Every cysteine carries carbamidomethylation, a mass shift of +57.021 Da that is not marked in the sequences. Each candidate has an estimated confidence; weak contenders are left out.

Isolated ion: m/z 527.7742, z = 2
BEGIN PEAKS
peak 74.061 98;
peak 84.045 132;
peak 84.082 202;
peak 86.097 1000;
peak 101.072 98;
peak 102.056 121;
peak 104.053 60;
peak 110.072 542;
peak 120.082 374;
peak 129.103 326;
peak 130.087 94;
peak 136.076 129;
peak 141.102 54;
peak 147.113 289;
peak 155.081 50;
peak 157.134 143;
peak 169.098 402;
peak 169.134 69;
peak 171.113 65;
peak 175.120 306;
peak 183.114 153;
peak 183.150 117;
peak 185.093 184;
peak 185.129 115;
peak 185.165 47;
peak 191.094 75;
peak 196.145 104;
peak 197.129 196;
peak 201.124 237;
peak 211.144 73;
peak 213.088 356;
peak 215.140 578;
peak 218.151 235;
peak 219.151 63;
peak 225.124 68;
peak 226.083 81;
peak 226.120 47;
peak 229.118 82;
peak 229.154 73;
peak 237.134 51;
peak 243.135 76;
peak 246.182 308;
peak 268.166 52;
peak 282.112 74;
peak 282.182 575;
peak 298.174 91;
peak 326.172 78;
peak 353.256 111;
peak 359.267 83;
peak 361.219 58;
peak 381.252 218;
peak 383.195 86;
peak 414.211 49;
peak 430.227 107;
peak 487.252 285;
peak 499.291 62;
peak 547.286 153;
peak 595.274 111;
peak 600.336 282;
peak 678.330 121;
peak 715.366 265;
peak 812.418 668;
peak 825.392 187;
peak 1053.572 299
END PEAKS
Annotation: 147.113 [y1 +K], 218.151 [y2 +A], 430.227 [y4 +PD], 487.252 [y5 +G], 600.336 [y6 +L], 715.366 [y7 +D], 812.418 [y8 +P], 243.135 [b2 +EL], 129.103 [y1-H2O], 130.087 [y1-NH3], 201.124 [y2-NH3], 225.124 [b2-H2O], 102.056 [a1], 215.140 [a2], 268.166 [internal LGP], 326.172 [internal LPD], 383.195 [internal PDLG], 595.274 [internal PDLGPD], 84.045 [imm E-H2O], 84.082 [imm K-NH3], 86.097 [imm L/I]
Ranking: {"ELPDLGPDAK": "confident, 99%"}
Molecular formula: C46H75N11O17
Precursor mass error: -0.4 ppm
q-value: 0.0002
Protein match: Acyl carrier protein (SRIMR7_20490, A0ABY3Z4T9)
Protein positions: 28-37

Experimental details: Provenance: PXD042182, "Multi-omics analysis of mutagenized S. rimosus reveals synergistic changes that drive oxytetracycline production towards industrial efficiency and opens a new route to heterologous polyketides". The sample was prepared from Streptomyces rimosus subsp. rimosus. Recorded for this sample: material: cells. The sample was digested using trypsin. Measured on Q Exactive HF. Fragments with a clear isotope pattern were recalculated as singly charged ions.